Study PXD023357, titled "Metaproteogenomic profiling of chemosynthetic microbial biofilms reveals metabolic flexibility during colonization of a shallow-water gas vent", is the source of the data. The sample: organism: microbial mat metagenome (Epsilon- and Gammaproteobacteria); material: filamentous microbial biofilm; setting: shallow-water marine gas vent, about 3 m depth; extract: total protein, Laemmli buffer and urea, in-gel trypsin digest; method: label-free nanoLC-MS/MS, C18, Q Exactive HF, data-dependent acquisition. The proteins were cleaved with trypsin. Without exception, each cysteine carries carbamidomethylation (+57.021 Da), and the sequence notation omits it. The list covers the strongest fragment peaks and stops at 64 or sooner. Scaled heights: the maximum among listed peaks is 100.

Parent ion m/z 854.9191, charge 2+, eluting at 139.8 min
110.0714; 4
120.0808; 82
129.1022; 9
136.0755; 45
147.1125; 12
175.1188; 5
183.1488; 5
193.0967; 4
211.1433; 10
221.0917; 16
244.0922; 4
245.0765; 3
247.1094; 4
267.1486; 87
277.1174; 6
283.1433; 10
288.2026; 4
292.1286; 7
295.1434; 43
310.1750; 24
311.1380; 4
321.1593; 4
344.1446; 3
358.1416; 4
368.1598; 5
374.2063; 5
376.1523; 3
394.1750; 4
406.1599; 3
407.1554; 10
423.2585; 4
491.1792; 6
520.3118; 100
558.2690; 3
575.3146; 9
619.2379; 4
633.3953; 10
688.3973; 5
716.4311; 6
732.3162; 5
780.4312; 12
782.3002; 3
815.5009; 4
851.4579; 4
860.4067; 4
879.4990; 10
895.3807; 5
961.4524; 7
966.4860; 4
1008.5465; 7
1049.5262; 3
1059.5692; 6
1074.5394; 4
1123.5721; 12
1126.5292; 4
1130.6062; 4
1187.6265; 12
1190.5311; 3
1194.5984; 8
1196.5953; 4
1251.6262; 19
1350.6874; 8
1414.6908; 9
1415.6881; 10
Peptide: FFYGADEVM[+15.9949]IPLYK
Confidence: 99%
Other contenders: none close
Calculated monoisotopic mass: 1707.8218 Da
Error: +1.1 ppm
Explained intensity: 86%
Backbone bonds with an ion: 12 of 13
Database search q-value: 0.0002
Assigned peaks:
imm. F: 120.0808
y1-H2O: 129.1022
imm. Y: 136.0755
y1: 147.1125
int. IP-CO: 183.1488
int. YG-CO: 193.0967
int. IP: 211.1433
int. YG: 221.0917
int. GAD: 244.0922
int. DE: 245.0765
int. VM[+15.9949]: 247.1094
a2: 267.1486
int. FY-CO: 283.1433
int. YGA: 292.1286
b2: 295.1434
y2: 310.1750
int. FY: 311.1380
int. DEV: 344.1446
int. EVM[+15.9949]-H2O: 358.1416
int. FYG: 368.1598
int. PLY: 374.2063
int. EVM[+15.9949]: 376.1523
int. YGAD: 407.1554
y3: 423.2585
int. DEVM[+15.9949]: 491.1792
y4: 520.3118
y5: 633.3953
y6-CH4SO: 716.4311
y6: 780.4312
y7-CH4SO: 815.5009
y7: 879.4990
y8: 1008.5465
y9-CH4SO: 1059.5692
y9: 1123.5721
y10-CH4SO: 1130.6062
y11-CH4SO: 1187.6265
y10: 1194.5984
y11: 1251.6262
y12-CH4SO: 1350.6874
y12: 1414.6908
y12+i: 1415.6881